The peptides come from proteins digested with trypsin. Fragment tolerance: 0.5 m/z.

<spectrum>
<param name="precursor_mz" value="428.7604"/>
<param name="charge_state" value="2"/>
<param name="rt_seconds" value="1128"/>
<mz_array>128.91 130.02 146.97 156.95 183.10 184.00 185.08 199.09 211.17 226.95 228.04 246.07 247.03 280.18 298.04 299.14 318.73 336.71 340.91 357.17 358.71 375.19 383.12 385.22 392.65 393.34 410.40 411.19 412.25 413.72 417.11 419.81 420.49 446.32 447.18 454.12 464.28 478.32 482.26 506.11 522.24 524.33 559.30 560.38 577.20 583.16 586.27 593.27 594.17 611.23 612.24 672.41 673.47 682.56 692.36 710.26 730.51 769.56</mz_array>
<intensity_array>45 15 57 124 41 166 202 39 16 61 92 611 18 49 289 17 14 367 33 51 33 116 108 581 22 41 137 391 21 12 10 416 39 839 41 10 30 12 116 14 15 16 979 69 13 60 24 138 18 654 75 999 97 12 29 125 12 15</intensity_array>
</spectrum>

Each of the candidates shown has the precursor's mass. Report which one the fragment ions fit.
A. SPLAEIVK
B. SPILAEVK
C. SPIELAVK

B - SPILAEVK. Matched b and y ions by option: 12 for A, 16 for B and 12 for C.

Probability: 99%
Assigned peaks:
y(1)+: 146.97
a(2)+: 156.95
b(2)+: 185.08
y(2)-H2O+: 228.04
y(2)+: 246.07
b(3)+: 298.04
y(6)++: 336.71
y(3)-H2O+: 357.17
y(3)+: 375.19
y(7)++: 385.22
b(4)-H2O+: 393.34
b(4)+: 411.19
b(4)+ isotope: 412.25
parent-H2O++: 419.81
y(4)+: 446.32
y(4)+ isotope: 447.18
b(5)-H2O+: 464.28
b(5)+: 482.26
y(5)+: 559.30
y(5)+ isotope: 560.38
b(6)-H2O+: 593.27
b(6)-H2O+ isotope: 594.17
b(6)+: 611.23
b(6)+ isotope: 612.24
y(6)+: 672.41
y(6)+ isotope: 673.47
b(7)-H2O+: 692.36
b(7)+: 710.26